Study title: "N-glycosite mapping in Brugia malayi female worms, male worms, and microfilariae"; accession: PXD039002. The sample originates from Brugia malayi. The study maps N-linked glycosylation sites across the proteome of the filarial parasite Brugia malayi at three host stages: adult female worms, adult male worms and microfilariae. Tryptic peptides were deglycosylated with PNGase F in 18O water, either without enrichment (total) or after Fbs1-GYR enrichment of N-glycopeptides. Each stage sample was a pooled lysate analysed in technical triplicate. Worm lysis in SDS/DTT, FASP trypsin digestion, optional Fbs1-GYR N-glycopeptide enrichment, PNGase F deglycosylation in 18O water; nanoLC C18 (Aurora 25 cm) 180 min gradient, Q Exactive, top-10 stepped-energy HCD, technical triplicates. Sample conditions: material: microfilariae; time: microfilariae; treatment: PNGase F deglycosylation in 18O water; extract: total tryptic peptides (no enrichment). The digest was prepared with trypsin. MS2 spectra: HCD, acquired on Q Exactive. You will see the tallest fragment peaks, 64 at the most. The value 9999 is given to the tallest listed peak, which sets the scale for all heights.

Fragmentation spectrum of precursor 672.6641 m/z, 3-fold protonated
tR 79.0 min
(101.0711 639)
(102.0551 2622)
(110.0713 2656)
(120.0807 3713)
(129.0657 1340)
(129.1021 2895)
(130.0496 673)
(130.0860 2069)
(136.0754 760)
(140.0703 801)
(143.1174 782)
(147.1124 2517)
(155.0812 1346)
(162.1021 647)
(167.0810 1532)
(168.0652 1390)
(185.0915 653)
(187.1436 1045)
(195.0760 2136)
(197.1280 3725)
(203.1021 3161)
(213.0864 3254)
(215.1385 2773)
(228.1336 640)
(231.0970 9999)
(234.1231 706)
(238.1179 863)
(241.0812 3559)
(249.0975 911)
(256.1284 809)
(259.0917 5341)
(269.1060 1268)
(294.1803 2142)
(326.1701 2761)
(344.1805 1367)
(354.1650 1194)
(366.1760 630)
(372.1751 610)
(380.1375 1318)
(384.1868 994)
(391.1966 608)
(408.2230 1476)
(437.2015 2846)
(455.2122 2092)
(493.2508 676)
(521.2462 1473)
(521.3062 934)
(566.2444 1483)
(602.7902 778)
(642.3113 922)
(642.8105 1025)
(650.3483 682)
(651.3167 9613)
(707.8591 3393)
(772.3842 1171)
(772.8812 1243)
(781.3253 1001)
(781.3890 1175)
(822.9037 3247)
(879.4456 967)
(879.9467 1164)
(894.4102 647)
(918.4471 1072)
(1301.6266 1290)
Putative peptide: EEITELPGTQHMEINFK
Conf.: 0.99
Mods: none
Backbone bonds with an ion: 13 of 16
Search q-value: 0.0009
Taxon: Brugia malayi
Observed mass: 2014.970 Da
Residues whose order the peaks leave open: G8-Q10
Assigned peaks:
147.11  y1
294.18  y2
408.22  y3
521.31  y4
650.35  y5
781.39  y6
391.20  y6^2+
918.45  y7
602.79  y10^2+
1301.63  y11
651.32  y11^2+
707.86  y12^2+
772.38  y13^2+
822.90  y14^2+
879.45  y15^2+
259.09  b2
372.18  b3
129.10  y1-H2O
130.09  y1-NH3
642.31  y11-H2O^2+
241.08  b2-H2O
354.17  b3-H2O
455.21  b4-H2O
102.06  a1
231.10  a2
344.18  a3
155.08  int. PG
187.14  int. IT-CO
197.13  int. IT-H2O
215.14  int. IT
228.13  int. IN
238.12  int. PGT-H2O
256.13  int. PGT
269.11  int. HM
384.19  int. PGTQ
521.25  int. PGTQH
101.07  Q immonium
110.07  H immonium
120.08  F immonium
642.81  y11-H2O^2+ isotope
772.88  y13^2+ isotope
879.95  y15^2+ isotope